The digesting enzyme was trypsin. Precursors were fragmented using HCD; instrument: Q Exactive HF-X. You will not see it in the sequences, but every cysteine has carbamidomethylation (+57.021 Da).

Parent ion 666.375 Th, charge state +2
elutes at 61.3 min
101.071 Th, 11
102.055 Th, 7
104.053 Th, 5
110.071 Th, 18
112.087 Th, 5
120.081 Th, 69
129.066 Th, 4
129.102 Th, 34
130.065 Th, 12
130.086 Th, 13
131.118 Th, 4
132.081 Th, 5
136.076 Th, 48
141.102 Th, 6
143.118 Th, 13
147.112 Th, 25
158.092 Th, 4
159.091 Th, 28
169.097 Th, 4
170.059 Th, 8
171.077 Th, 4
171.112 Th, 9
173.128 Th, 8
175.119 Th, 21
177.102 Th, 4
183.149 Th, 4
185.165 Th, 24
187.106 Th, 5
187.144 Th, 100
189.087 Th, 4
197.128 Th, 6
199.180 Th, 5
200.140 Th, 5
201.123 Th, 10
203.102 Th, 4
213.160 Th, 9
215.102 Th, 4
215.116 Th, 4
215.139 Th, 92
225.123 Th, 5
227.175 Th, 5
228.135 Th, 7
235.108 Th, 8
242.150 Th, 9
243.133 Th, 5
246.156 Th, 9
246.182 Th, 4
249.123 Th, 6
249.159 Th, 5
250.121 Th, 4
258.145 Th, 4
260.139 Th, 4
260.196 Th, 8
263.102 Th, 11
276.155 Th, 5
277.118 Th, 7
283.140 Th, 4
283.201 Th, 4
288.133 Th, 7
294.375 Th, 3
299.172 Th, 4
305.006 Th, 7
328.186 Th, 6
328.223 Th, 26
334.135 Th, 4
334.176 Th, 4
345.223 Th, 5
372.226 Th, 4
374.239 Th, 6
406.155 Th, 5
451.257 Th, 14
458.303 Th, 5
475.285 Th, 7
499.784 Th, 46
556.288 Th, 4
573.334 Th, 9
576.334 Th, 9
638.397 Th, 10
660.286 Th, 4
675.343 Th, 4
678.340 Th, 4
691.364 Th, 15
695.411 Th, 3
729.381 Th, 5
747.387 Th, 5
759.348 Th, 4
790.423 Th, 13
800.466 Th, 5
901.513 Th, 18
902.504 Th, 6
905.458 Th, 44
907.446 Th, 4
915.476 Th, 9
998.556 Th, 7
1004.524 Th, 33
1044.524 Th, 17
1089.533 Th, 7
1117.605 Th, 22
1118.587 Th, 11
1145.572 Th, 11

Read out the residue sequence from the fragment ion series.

Converting the precursor at m/z 666.375 (2+) to neutral mass gives 1330.735 Da.

Beginning at water plus a proton (19.018), read the y ions from the C-terminus:
y1 147.112: +128.094 = K
y2 246.182: +99.070 = V
y3 374.239: +128.057 = Q
y4 475.285: +101.046 = T
y5 576.334: +101.049 = T
y6 691.364: +115.030 = D
y7 790.423: +99.059 = V
y8 905.458: +115.035 = D
y9 1004.524: +99.066 = V
y10 1117.605: +113.081 = L/I
Delta mass, final y ion to intact peptide (MH+): 214.14 = maybe L/I + T; order not shown

Reading the b ions from the N-terminus, with a proton (1.007) as the start:
b2 215.139: +214.132 = maybe L/I + T; order not shown
b3 328.223: +113.084 = L/I

Combined: <214.132>LVDVDTTQVK. These steps give only the mass of each gap. L = Leu or Ile.

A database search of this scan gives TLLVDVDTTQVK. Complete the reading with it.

TL weighs 214.132, for the gap of 214.132.
Its calculated mass is 1330.734 Da, and the precursor gives 1330.735.

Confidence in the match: secure
Interpreted peaks: 101.071 -> immonium Q, 129.102 -> y1-H2O, 130.086 -> y1-NH3, 147.112 -> y1, 187.144 -> a2, 197.128 -> b2-H2O, 215.139 -> b2, 246.182 -> y2, 328.186 -> internal LVD, 328.223 -> b3, 374.239 -> y3, 475.285 -> y4, 576.334 -> y5, 691.364 -> y6, 790.423 -> y7, 905.458 -> y8, 1004.524 -> y9, 1117.605 -> y10